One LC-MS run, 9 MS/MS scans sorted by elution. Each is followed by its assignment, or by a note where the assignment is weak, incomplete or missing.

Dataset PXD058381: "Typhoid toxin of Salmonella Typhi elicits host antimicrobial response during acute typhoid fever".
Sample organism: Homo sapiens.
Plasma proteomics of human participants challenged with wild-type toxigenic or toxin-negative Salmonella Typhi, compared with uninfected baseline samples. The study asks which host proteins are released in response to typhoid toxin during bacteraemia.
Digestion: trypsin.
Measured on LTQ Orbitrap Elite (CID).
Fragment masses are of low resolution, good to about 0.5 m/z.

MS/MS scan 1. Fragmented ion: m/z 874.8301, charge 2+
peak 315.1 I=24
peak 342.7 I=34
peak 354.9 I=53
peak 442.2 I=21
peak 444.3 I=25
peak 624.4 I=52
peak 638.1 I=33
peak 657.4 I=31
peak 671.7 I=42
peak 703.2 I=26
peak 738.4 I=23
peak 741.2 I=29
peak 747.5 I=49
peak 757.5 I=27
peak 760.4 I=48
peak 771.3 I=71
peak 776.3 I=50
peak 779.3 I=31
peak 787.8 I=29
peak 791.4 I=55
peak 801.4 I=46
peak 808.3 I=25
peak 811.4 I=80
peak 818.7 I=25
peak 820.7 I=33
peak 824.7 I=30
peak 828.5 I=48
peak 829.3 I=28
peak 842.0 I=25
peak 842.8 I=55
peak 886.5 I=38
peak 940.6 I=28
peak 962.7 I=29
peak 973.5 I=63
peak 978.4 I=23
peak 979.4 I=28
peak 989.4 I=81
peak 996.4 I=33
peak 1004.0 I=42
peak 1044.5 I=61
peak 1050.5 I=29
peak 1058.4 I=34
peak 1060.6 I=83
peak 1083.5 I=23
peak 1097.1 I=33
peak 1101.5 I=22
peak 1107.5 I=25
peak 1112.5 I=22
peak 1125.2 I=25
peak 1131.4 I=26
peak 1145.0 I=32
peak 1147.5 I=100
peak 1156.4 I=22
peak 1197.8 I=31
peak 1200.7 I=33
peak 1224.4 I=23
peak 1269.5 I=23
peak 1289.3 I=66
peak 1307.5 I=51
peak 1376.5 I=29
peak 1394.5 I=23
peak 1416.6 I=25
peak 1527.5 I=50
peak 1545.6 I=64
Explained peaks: [(442.2, "b5"), (444.3, "y4-NH3"), (624.4, "y5"), (760.4, "b8"), (771.3, "y6"), (978.4, "b10"), (989.4, "y8"), (1060.6, "y9"), (1107.5, "b11-H2O"), (1147.5, "y10"), (1307.5, "y11"), (1376.5, "y12-H2O"), (1394.5, "y12"), (1416.6, "b13"), (1527.5, "b14-H2O"), (1545.6, "b14")]
Call: AD[-18.0106]GESC[+57.0215]SASMM[+15.9949]YQEGK
Confidence in the match: 60%
Close rivals: ADGES[-18.0106]C[+57.0215]SASMM[+15.9949]YQEGK (prob. 15%); ADGE[-18.0106]SC[+57.0215]SASMM[+15.9949]YQEGK (prob. 10%)
Precursor neutral mass: 1747.646 Da

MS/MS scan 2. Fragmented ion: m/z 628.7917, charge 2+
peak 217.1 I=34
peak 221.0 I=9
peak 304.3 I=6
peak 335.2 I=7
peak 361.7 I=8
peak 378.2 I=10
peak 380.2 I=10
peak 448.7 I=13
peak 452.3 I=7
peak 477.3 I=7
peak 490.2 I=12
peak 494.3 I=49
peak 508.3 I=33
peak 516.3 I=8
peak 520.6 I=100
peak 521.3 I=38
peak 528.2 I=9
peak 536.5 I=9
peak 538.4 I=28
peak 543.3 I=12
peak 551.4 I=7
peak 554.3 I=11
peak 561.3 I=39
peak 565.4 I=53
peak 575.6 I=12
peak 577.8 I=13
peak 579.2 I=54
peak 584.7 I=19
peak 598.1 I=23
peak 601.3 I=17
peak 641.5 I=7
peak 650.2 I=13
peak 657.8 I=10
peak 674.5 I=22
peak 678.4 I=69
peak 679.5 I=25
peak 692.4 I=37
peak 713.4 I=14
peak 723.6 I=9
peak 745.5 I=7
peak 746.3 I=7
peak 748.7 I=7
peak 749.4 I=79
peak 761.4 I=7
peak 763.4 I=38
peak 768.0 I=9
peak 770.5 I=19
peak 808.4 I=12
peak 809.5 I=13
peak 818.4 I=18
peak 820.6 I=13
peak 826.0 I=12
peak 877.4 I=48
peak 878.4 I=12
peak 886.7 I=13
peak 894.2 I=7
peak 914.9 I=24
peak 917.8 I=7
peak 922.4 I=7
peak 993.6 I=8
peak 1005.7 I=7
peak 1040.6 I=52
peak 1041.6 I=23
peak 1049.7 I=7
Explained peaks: [(217.1, "b2"), (380.2, "b3"), (477.3, "y3-NH3"), (490.2, "b5-H2O"), (494.3, "y3"), (508.3, "b5"), (551.4, "a6"), (561.3, "b6-H2O"), (565.4, "y4"), (579.2, "b6"), (678.4, "y5"), (679.5, "y5+i"), (692.4, "b7"), (745.5, "b8-H2O"), (749.4, "y6"), (763.4, "b8"), (820.6, "y7"), (877.4, "y8"), (878.4, "y8+i"), (1040.6, "y9"), (1041.6, "y9+i")]
Call: SEYGAALAW[+31.9898]EK
Confidence in the match: 90%
Close rivals: nothing close
Mods: dioxidation on W9
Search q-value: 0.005
Precursor neutral mass: 1255.569 Da

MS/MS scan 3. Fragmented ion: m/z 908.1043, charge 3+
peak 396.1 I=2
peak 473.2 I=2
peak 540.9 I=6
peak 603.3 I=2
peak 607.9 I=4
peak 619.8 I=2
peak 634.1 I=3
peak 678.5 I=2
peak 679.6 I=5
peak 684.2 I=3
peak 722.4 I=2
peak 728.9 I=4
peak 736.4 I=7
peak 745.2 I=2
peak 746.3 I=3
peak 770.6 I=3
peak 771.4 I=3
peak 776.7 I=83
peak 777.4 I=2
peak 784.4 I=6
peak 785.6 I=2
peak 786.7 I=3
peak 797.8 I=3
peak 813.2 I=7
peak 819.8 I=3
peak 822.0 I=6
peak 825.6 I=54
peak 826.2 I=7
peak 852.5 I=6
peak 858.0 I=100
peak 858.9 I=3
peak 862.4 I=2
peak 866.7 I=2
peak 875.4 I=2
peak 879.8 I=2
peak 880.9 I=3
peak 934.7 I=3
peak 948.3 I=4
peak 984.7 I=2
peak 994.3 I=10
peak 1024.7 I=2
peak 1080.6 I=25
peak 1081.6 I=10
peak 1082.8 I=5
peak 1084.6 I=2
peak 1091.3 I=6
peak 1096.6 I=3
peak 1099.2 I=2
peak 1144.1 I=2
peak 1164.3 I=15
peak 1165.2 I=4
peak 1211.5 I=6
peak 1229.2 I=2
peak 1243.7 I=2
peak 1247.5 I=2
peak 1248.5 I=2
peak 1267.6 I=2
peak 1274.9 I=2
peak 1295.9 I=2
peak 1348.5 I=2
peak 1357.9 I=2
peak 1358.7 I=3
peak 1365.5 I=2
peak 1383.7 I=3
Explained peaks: [(396.1, "b3"), (473.2, "y3"), (728.9, "y12(2+)"), (736.4, "b6"), (776.7, "y20(3+)"), (784.4, "y6"), (825.6, "y21(3+)"), (858.0, "y22(3+)"), (948.3, "b8"), (994.3, "y17(2+)"), (1080.6, "y9"), (1081.6, "y9+i"), (1164.3, "y20(2+)"), (1243.7, "y10"), (1365.5, "b12")]
Call: C[+47.9847]PFPSRPDNGFVNYPAKPTLYYK
Confidence in the match: 40%
Close rivals: nothing close
Precursor neutral mass: 2721.291 Da

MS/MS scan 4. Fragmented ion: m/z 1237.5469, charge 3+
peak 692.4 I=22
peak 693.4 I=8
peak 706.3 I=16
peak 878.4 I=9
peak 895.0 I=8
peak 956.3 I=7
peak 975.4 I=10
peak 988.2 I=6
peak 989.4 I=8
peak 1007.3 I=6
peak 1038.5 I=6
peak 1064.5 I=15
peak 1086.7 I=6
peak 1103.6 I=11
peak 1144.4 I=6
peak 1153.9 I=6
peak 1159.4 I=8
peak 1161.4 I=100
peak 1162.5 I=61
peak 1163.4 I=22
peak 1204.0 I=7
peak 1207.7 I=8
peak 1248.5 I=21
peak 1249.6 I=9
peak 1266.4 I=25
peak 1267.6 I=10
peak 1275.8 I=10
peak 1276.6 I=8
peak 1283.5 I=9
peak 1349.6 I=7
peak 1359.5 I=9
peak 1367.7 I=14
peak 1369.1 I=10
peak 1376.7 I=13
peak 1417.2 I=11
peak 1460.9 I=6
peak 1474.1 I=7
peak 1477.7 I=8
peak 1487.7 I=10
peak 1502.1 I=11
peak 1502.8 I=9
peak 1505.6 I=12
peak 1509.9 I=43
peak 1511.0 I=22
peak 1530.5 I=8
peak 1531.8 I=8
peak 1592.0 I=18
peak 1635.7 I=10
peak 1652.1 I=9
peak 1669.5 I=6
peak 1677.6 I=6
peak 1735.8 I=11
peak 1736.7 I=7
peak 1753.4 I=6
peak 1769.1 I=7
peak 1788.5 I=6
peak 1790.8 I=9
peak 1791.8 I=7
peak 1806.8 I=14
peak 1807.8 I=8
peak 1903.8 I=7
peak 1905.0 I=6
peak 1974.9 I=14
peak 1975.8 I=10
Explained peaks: [(692.4, "b6"), (693.4, "b6+i"), (706.3, "y6"), (878.4, "y8"), (895.0, "y17-H2O(2+)"), (975.4, "b9"), (988.2, "b17(2+)"), (989.4, "y9-H2O"), (1007.3, "y9"), (1038.5, "b18(2+)"), (1064.5, "y10"), (1144.4, "y11-NH3"), (1161.4, "y11"), (1162.5, "y11+i"), (1248.5, "y12"), (1249.6, "y12+i"), (1349.6, "b12-H2O"), (1367.7, "b12"), (1376.7, "y13"), (1487.7, "y14-H2O"), (1505.6, "y14"), (1509.9, "y27(2+)"), (1530.5, "b13"), (1677.6, "b14"), (1735.8, "y16"), (1736.7, "y16+i"), (1753.4, "y31-H2O(2+)"), (1790.8, "b15"), (1791.8, "b15+i"), (1806.8, "y17"), (1807.8, "y17+i"), (1903.8, "b16"), (1905.0, "b16+i"), (1974.9, "b17"), (1975.8, "b17+i")]
Call: ADDKVYPGEQYTYM[+15.9949]LLATEEQSPGEGDGNC[+57.0215]VTR with an M+1 precursor
Confidence in the match: 90%
Close rivals: nothing close
Mods: oxidation on M14 and carbamidomethylation on C30
Precursor neutral mass: 3709.619 Da (M+1 peak)

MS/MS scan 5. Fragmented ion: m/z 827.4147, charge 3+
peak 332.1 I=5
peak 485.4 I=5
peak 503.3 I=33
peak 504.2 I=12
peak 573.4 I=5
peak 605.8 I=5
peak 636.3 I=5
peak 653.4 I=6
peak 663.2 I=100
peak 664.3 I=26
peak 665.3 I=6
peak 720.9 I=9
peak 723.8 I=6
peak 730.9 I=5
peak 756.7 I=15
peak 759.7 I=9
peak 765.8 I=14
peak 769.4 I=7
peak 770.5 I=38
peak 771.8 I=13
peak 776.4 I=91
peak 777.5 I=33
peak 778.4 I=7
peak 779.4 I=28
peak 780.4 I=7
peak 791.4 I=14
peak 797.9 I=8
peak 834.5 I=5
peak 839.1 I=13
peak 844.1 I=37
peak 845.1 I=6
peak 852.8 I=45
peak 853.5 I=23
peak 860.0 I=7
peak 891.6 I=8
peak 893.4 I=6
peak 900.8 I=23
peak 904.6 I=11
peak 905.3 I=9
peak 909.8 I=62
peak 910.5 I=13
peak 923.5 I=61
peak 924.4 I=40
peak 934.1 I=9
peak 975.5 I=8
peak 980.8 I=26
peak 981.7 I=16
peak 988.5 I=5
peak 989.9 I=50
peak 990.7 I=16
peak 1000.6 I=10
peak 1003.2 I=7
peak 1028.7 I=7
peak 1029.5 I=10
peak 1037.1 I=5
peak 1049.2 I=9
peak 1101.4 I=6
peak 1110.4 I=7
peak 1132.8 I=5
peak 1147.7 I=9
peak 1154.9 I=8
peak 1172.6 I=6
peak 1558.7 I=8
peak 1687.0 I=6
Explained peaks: [(485.4, "y5-H2O"), (503.3, "y5"), (504.2, "y5+i"), (663.2, "y6"), (664.3, "y6+i"), (770.5, "b16-H2O(2+)"), (776.4, "y7"), (777.5, "y7+i"), (779.4, "b16(2+)"), (791.4, "b8"), (844.1, "b17-H2O(2+)"), (852.8, "b17(2+)"), (900.8, "b18-H2O(2+)"), (904.6, "b9"), (909.8, "b18(2+)"), (923.5, "y8"), (924.4, "y8+i"), (980.8, "b19-H2O(2+)"), (989.9, "b19(2+)"), (1000.6, "b10-NH3"), (1132.8, "b11"), (1558.7, "y15-H2O"), (1687.0, "b17-H2O")]
Call: EVGTPHGIILDSVD[-18.0106]AAFIC[+57.0215]PGSSR
Confidence in the match: 20%
Close rivals: EVGTPHGIILD[-18.0106]SVDAAFIC[+57.0215]PGSSR (prob. 10%); EVGTPHGIILDS[-18.0106]VDAAFIC[+57.0215]PGSSR (prob. 5%)
Precursor neutral mass: 2479.222 Da

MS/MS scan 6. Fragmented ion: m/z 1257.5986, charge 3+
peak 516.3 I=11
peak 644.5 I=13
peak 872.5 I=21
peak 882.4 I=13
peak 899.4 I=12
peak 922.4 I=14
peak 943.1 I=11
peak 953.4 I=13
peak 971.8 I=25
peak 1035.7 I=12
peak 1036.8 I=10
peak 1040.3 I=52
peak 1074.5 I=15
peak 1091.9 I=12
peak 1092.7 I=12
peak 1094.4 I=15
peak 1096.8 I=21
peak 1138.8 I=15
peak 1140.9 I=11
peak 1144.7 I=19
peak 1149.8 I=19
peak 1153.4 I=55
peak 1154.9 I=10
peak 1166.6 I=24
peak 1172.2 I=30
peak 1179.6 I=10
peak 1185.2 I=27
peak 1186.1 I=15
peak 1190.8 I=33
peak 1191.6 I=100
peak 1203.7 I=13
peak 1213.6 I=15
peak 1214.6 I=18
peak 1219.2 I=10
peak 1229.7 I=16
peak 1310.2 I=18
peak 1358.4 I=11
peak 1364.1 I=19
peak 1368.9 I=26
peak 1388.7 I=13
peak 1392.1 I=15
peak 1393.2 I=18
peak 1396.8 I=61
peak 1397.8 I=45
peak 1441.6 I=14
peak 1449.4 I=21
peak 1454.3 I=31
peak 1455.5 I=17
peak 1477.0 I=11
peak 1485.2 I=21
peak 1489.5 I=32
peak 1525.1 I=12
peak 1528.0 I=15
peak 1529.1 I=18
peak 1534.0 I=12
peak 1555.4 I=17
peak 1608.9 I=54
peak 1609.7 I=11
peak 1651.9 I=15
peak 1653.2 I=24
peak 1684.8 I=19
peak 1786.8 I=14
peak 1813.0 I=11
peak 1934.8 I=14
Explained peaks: [(516.3, "y5"), (644.5, "y6"), (872.5, "y8"), (943.1, "y16(2+)"), (971.8, "y17(2+)"), (1040.3, "y18(2+)"), (1074.5, "y10"), (1096.8, "y19(2+)"), (1153.4, "y20(2+)"), (1172.2, "y32(3+)"), (1190.8, "b13 or y33(3+)"), (1396.8, "y25(2+)"), (1489.5, "y27(2+)"), (1555.4, "b29-H2O(2+)"), (1651.9, "y30(2+)"), (1684.8, "b31(2+)"), (1813.0, "b34(2+)")]
Call: SLGPNSC[+47.9847]SANGPGLYLIHGPNLYC[+57.0215]YSDVEKLNAAK
Confidence in the match: 80%
Close rivals: nothing close
Precursor neutral mass: 3769.774 Da

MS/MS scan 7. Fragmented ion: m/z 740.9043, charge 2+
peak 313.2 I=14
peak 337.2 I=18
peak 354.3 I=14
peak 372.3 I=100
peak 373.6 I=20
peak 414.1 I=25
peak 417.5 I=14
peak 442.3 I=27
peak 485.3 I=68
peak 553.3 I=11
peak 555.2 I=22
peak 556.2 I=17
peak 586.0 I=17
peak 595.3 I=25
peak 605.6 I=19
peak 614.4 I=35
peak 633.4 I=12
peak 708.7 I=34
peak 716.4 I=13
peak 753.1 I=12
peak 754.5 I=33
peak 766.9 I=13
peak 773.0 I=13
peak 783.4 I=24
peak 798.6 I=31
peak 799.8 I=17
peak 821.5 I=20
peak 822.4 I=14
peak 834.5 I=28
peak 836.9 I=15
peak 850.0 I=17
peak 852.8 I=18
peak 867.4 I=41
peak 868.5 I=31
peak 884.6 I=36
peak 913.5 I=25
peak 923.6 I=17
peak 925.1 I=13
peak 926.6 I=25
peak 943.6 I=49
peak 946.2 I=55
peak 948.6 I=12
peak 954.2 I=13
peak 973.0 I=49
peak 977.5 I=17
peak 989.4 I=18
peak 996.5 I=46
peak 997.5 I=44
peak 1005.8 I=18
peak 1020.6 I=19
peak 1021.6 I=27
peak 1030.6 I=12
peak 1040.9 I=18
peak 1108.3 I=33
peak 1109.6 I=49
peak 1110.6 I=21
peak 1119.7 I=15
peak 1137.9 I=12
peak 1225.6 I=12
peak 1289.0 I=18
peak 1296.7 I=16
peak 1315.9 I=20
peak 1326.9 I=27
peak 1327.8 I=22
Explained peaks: [(313.2, "b3"), (354.3, "y3-H2O"), (372.3, "y3"), (442.3, "b4"), (485.3, "y4"), (555.2, "b5"), (614.4, "y5"), (754.5, "b7"), (798.6, "y7"), (867.4, "b8"), (926.6, "y8"), (996.5, "b9"), (1021.6, "y9-H2O"), (1109.6, "b10"), (1110.6, "b10+i"), (1225.6, "y11")]
Call: [+27.9949]-LNGEIQALELPQK
Confidence in the match: 90%
Close rivals: nothing close
Mods: formylation on the N-terminus
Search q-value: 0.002
Precursor neutral mass: 1479.794 Da

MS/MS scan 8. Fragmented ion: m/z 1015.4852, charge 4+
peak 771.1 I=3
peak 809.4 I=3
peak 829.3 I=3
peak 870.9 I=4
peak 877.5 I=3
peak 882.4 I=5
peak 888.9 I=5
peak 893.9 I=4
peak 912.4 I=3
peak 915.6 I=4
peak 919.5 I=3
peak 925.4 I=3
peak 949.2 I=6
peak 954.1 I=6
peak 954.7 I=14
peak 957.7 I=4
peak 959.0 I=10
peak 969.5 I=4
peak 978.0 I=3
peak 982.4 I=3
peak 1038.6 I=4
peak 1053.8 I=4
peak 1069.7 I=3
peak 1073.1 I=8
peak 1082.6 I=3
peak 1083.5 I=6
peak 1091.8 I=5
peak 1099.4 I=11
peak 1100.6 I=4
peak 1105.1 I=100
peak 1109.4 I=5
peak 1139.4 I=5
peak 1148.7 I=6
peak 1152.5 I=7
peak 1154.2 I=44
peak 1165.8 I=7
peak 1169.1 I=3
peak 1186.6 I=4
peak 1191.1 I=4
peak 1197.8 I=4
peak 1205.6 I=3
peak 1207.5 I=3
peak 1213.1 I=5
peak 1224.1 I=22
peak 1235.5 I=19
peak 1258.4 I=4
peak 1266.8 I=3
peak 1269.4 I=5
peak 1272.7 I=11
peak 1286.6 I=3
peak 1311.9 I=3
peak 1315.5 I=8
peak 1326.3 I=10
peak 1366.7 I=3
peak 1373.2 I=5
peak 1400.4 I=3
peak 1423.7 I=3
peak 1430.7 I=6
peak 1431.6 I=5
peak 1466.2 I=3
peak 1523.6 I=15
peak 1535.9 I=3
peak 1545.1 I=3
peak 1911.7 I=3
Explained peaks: [(954.7, "y25(3+)"), (1038.6, "y9"), (1083.5, "y18(2+)"), (1105.1, "y30(3+)"), (1154.2, "y31(3+)"), (1224.1, "y21-H2O(2+)"), (1235.5, "y33(3+)"), (1326.3, "y23(2+)"), (1366.7, "y12"), (1523.6, "y27(2+)")]
Call: LLQDEFPGIPSPLDAAVEC[+57.0215]HRGEC[+57.0215]QAEGVLFFQGDR with an M+1 precursor
Confidence in the match: 85%
Close rivals: nothing close
Mods: carbamidomethylation on C19 and carbamidomethylation on C24
Precursor neutral mass: 4057.912 Da (M+1 peak)

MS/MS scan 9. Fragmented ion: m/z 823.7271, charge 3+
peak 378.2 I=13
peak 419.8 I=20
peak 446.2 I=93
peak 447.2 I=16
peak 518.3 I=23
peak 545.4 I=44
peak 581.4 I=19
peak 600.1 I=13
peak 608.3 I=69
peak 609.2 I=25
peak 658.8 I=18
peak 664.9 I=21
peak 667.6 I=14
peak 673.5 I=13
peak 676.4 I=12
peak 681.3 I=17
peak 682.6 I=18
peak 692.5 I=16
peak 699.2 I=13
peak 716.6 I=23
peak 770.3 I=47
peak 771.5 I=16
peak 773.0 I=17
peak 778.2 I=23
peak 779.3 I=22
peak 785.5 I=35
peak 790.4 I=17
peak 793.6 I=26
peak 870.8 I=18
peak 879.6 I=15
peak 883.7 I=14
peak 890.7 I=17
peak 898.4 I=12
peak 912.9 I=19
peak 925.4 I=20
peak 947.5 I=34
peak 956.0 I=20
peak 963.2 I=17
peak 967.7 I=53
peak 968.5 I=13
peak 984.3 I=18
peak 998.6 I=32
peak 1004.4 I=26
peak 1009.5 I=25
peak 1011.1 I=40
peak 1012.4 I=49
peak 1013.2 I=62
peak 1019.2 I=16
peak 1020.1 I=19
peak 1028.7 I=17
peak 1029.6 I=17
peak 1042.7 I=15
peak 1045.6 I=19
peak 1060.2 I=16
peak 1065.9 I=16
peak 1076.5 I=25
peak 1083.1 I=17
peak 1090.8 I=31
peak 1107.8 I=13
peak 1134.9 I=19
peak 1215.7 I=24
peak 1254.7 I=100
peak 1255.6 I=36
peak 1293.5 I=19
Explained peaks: [(378.2, "b3"), (446.2, "y4"), (447.2, "y4+i"), (518.3, "b5-H2O"), (545.4, "y5"), (608.3, "y11(2+)"), (664.9, "y12(2+)"), (676.4, "y6"), (681.3, "b6-H2O"), (699.2, "b6"), (790.4, "y7"), (963.2, "b17(2+)"), (967.7, "y17(2+)"), (1009.5, "b9-H2O"), (1011.1, "y18(2+)"), (1012.4, "b18(2+)"), (1215.7, "y11"), (1254.7, "b11"), (1255.6, "b11+i")]
Call: [+27.9949]-FSDASYQSINIPVTQNMVPSSR
Confidence in the match: 80%
Close rivals: nothing close
Precursor neutral mass: 2468.159 Da